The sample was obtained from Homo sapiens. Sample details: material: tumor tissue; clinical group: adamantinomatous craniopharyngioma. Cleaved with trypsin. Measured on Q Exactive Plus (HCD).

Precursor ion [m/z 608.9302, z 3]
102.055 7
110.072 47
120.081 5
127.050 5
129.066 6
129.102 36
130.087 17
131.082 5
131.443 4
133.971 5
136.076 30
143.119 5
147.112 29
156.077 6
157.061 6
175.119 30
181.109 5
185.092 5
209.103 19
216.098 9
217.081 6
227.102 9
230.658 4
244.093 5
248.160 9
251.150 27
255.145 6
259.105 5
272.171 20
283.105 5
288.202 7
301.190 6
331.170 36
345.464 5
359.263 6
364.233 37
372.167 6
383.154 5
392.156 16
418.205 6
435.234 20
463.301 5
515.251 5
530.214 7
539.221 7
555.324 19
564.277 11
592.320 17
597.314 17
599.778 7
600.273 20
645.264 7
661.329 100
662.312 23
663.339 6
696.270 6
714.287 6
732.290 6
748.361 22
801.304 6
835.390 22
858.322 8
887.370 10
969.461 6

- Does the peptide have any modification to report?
  Nope.

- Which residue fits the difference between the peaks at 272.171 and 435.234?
  Delta = 163.063; match: tyrosine (Y) (residue mass 163.063).

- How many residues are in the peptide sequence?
  17 residues.

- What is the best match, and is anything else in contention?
  HAYEGSSSGNSSPEYPR (99%)

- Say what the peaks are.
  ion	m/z
immonium E	102.055
immonium H	110.072
immonium Y	136.076
y1	175.119
a2	181.109
SP internal	185.092
b2	209.103
PE internal	227.102
y2-NH3	255.145
SGN internal	259.105
y2	272.171
y5++	331.170
b3	372.167
y3	435.234
b11-H2O++	530.214
y4	564.277
b6	645.264
y5	661.329
b7-H2O	714.287
b7	732.290
y6	748.361
y7	835.390